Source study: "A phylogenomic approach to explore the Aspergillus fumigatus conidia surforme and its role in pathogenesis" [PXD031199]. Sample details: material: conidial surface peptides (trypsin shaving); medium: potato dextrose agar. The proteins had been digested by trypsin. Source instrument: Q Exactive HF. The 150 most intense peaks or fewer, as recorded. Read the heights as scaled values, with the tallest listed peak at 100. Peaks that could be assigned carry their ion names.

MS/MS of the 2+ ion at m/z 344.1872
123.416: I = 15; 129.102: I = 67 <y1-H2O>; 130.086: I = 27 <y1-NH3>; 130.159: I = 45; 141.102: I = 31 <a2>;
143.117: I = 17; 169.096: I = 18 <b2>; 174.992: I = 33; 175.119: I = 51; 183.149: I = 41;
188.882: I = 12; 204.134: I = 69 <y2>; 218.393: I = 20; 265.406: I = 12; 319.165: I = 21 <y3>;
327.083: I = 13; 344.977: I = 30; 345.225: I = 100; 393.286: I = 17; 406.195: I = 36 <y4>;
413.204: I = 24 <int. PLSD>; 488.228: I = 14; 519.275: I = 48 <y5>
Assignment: APLSDGK 0.98
Mods: none
Formula: C29H50N8O11
Monoisotopic mass: 686.3599 Da
Error: -0.1 ppm
Bonds covered: 4 of 6
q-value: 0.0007
Observed mass: 686.360 Da
Termini: one end was not made by the enzyme